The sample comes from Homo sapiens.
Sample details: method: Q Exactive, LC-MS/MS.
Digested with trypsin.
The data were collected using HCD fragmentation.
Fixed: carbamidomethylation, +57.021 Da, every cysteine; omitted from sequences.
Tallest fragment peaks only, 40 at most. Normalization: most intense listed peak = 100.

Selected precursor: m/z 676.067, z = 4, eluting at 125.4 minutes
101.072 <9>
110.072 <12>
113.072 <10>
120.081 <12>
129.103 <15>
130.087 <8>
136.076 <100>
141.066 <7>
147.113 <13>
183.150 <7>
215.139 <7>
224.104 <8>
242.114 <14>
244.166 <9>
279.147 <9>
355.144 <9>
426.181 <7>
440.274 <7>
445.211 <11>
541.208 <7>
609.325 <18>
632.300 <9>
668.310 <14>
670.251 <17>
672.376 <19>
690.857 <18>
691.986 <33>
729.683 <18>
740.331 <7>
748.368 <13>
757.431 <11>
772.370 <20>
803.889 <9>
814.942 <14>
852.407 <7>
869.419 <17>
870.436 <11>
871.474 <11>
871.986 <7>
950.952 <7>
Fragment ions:
y1 +K 147.113
y3 +RH 440.274
y10++ 609.325
y11++ +Y 690.857
y12++ +D 748.368
y14++ +NQ 869.419
y15++ +Y 950.952
b1 +[Carbamyl]-P 141.066
b2 +T 242.114
y1-H2O 129.103
y1-NH3 130.087
y13-NH3++ 803.889
b2-H2O 224.104
b3-H2O 355.144
b4-H2O 426.181
b5-H2O 541.208
b6-H2O 670.251
a1 113.072
immonium Q 101.072
immonium H 110.072
immonium Y 136.076
Ranked matches:
1. [Carbamyl]-PTMADELYNQDYPIHSVEDRHK - fairly confident, 90%
Chemical formula: C116H173N33O40S | Monoisotopic mass: 2700.2238 Da | Bond coverage: 9 of 21 | Protein match: Glycine amidinotransferase, mitochondrial (GATM, P50440) | Taxon: Homo sapiens | Order taken from the database: M3-L7, N9-Q10, P13-D19, R20-H21